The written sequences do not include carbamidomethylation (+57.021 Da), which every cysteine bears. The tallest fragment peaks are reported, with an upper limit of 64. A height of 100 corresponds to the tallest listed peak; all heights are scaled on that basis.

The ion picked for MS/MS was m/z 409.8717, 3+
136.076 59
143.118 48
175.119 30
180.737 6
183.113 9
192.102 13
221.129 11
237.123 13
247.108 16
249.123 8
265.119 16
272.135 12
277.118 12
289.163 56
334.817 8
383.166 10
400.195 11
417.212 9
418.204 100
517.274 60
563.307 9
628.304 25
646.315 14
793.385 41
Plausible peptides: {"GLYTFEVENR": "99%"}
PTMs: none
Elemental formula: C55H82N14O18
Calculated monoisotopic mass: 1226.5932 Da
Share of listed intensity explained: 91%
Cleavages seen: 6 of 9
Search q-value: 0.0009
Protein: Titin (Ttn, A2ASS6)
Protein positions: 7601-7610
Protein's organism: Mus musculus
Stretches of unproven order: G1-T4
Assigned peaks:
418.204,y3
517.274,y4
136.076,Imm-Y
289.163,y2
143.118,a2
793.385,y6
175.119,y1
628.304,y5-H2O
265.119,YT internal
247.108,YT-H2O internal
646.315,y5
237.123,YT-CO internal
272.135,y2-NH3
277.118,FE internal
400.195,y3-H2O
221.129,TF-CO internal
417.212,b4-H2O
249.123,TF internal

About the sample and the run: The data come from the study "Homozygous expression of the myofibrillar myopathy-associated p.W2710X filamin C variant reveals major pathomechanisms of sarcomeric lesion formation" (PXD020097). The sample originates from Mus musculus. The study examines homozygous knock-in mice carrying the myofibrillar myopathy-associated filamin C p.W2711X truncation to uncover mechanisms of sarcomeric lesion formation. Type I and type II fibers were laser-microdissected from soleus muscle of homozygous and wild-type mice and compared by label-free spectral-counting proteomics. Protease: trypsin. Tandem mass spectra were obtained on Q Exactive.